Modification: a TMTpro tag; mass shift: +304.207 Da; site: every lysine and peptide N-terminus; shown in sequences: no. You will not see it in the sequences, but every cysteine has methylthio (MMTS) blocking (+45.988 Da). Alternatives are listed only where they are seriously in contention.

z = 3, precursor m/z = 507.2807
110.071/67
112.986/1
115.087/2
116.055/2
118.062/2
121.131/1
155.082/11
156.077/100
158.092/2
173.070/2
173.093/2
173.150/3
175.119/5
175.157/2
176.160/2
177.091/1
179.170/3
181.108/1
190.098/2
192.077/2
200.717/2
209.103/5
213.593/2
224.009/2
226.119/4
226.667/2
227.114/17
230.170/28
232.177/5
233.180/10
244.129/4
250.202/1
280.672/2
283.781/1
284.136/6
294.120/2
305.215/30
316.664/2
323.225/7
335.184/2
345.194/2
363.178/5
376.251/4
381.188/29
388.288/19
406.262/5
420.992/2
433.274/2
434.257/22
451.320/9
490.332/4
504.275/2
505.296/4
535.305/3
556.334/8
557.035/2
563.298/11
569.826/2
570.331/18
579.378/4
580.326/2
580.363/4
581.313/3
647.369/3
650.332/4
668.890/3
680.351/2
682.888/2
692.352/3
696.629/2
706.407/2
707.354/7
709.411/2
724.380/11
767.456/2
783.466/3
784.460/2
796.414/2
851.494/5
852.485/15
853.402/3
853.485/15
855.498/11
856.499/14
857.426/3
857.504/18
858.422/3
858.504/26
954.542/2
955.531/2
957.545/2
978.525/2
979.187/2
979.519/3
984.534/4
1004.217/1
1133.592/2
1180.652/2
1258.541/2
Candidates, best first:
  EESGKPGAH (0.99)
Modifications: only the fixed ones
Formula: C53[13C]14H108N14[15N]4O21
Calculated mass: 1518.8288 Da
Share of listed intensity explained: 54%
Backbone bonds with an ion: 8 of 8
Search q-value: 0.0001
Specificity: one end was not made by the enzyme
What each peak is: 156.077 [y1]; 227.114 [y2]; 284.136 [y3]; 381.188 [y4]; 957.545 [y7]; 434.257 [b1]; 563.298 [b2]; 650.332 [b3]; 707.354 [b4]; 570.331 [b5(2+)]; 647.369 [b7(2+)]; 682.888 [b8(2+)]; 209.103 [y2-H2O]; 363.178 [y4-H2O]; 853.485 [y6-NH3]; 406.262 [a1]; 535.305 [a2]; 155.082 [internal PG]; 226.119 [internal PGA]; 490.332 [internal GK]; 706.407 [internal ESGK]; 110.071 [immonium H]; 305.215 [tag ion]

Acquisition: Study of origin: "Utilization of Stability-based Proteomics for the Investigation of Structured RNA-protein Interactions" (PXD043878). Origin (species): Homo sapiens. Sample details: strain: LNCaP; material: nuclear lysate. Protein cleavage by trypsin. MS2 spectra: HCD, acquired on Orbitrap Exploris 480.